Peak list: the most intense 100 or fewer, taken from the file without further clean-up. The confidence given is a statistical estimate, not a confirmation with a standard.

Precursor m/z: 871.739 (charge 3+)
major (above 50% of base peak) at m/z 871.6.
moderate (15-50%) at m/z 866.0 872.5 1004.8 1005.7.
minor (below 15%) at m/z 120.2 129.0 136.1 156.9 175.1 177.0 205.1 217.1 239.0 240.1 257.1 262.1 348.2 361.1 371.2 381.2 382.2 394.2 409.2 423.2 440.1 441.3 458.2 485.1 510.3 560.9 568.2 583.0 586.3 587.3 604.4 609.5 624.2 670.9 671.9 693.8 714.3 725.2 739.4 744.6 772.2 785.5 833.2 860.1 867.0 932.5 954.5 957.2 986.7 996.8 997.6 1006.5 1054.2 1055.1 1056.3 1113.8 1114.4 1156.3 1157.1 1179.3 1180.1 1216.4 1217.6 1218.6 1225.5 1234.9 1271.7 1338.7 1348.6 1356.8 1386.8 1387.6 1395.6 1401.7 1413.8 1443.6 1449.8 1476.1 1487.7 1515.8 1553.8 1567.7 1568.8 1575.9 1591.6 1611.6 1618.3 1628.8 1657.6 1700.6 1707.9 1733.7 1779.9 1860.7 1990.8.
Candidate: QQMDTPPVFRGNEQFVDNSFEK
Estimated confidence: very strong, 99%
PTMs: none
Chemical formula: C114H169N31O38S
Matched intensity: 31%
Bond coverage: 11 of 21
Observed mass: 2612.195 Da
Assigned peaks: {"423.2": "y3", "510.3": "y4", "624.2": "y5", "739.4": "y6", "785.5": "y13++", "957.2": "y16++", "1005.7": "y17++", "670.9": "y17+++", "1056.3": "y18++", "1113.8": "y19++", "1179.3": "y20++", "257.1": "b2", "604.4": "b5", "1628.8": "b14", "239.0": "b2-H2O", "240.1": "b2-NH3", "371.2": "b3-NH3", "485.1": "b4-H2O", "586.3": "b5-H2O", "587.3": "b5-NH3", "866.0": "precursor-H2O+++", "120.2": "Imm-F"}

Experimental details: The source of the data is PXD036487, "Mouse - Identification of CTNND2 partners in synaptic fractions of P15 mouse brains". Organism: Mus musculus. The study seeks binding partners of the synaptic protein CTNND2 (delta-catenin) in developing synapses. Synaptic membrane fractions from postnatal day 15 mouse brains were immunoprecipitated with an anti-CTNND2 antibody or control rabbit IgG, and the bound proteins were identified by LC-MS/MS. Conditions of this sample: strain: Swiss; material: brain synaptic membrane fraction; time: postnatal day 15. Digestion: trypsin. The peptide ions were fragmented by HCD; the mass spectrometer was Orbitrap Fusion. The fragment scans are low resolution (about ±0.5 m/z).